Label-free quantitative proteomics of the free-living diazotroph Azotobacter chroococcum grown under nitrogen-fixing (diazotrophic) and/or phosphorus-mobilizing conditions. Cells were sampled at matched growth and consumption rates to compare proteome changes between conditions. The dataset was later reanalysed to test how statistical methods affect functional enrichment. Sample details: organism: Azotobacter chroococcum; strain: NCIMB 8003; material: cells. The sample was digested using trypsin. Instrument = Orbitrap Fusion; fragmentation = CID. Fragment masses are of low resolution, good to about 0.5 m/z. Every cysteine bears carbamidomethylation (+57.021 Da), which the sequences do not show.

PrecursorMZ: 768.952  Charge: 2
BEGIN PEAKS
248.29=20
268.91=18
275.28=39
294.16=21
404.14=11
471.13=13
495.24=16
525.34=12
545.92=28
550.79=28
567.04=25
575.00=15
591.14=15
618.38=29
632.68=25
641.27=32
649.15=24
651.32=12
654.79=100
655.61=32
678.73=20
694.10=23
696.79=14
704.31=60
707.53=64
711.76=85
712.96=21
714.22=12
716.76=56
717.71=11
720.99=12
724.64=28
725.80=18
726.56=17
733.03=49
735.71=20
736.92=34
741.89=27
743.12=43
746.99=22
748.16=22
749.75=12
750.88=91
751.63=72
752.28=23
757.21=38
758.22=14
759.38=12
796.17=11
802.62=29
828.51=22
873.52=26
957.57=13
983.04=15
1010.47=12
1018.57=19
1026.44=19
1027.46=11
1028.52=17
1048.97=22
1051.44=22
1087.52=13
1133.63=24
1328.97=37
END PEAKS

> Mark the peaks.
y2 at 275.28 | y12 at 1328.97 | y5 at 632.68 | b11 at 1133.63 | b3-H2O at 248.29 | b10 at 1018.57

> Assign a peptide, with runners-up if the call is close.
AHGALKVEVLDEKK
Est. probability: 0.95
Not ruled out: none close

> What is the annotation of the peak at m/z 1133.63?
The peak at m/z 1133.63 comes from b11, that is, the first 11 residues (AHGALKVEVLD), charge 1+.

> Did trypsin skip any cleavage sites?
Missed cleavage count: 2; located after K6 and K13.

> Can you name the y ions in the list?
y2, y5 and y12.